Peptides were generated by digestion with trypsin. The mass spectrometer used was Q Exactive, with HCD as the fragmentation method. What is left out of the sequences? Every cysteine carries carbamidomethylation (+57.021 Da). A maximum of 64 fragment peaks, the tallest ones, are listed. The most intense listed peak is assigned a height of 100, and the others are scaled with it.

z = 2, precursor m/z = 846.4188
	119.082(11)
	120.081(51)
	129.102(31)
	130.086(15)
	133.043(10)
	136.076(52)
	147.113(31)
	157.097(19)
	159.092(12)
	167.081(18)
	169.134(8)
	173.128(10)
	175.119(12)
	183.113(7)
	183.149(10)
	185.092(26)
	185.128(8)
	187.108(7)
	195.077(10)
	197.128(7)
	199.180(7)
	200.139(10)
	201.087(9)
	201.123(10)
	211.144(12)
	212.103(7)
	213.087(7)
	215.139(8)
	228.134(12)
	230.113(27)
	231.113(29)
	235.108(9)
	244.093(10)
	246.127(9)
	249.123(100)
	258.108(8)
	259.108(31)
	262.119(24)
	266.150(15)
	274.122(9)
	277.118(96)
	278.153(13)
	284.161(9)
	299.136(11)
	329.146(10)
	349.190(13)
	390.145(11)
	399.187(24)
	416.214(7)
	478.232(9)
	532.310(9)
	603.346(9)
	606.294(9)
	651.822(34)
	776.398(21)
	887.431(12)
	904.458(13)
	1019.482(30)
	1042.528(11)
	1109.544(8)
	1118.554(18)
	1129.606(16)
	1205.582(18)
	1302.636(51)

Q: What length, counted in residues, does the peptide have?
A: The peptide is 15 residues long.

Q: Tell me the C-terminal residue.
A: Lysine, i.e. K.

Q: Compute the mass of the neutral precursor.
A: A neutral mass of 1690.823 Da follows from (m/z − 1.00728) × 2.

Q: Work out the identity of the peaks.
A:
y1	147.113
y2	278.153
y3	349.190
y4	478.232
y5	606.294
y7	776.398
y8	904.458
y9	1019.482
y10	1118.554
y11	1205.582
y12	1302.636
y12++	651.822
b2	277.118
y1-H2O	129.102
y1-NH3	130.086
y8-NH3	887.431
b2-H2O	259.108
a2	249.123
int(PS-CO)	157.097
int(PS-H2O)	167.081
int(IP-CO)	183.149
int(PS)	185.092
int(SV)	187.108
int(EA)	201.087
int(IP)	211.144
int(QE-CO)	230.113
int(DQ)	244.093
int(QE)	258.108
int(PSV-H2O)	266.150
int(PSV)	284.161
int(QEA)	329.146
int(PSVD)	399.187
imm. F	120.081

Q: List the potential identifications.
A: EFIPSVDQGLQEAMK
Conf.: 0.99

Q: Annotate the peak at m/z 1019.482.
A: The peak at m/z 1019.482 comes from y9, that is, the last 9 residues (DQGLQEAMK), charge 1+.